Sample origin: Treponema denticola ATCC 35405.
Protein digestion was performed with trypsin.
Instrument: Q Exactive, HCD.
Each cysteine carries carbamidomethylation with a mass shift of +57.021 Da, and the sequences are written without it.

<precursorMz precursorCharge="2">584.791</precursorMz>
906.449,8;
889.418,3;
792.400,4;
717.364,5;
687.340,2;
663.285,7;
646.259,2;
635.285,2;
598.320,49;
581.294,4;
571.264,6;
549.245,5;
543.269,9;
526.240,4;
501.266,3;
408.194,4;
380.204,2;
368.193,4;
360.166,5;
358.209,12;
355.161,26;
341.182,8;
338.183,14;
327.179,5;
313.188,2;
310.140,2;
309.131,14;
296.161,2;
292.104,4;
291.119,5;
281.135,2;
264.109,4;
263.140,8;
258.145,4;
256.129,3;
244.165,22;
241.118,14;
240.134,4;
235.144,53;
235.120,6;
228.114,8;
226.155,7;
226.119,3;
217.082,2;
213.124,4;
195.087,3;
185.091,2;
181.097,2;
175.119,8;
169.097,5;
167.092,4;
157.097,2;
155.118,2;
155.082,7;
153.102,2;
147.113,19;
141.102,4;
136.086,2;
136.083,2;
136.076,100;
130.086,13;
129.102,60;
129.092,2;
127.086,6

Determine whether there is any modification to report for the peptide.
Yes, methylation on E7.

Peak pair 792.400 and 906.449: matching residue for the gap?
The distance between the peaks is 114.049, which fits the residue mass of asparagine (N), 114.043.

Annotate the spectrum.
y(1)-18: 129.102
y(1)-17: 130.086
immonium Y: 136.076
y(1): 147.113
GH-28 internal: 167.092
GH internal: 195.087
PE[Methyl]-28 internal: 213.124
y(2)-18: 226.155
HP internal: 235.120
a(2): 235.144
PE[Methyl] internal: 241.118
y(2): 244.165
b(2): 263.140
NGH internal: 309.131
y(3)-17: 341.182
PE[Methyl]N internal: 355.161
y(3): 358.209
y(6)^2+: 368.193
y(4): 501.266
a(5): 543.269
b(5): 571.264
y(5)-17: 581.294
y(5): 598.320
y(6)-18: 717.364
y(7): 792.400
y(8)-17: 889.418
y(8): 906.449

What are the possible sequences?
YVNGHPE[Methyl]NPK
Est. probability: 90%
Next best: none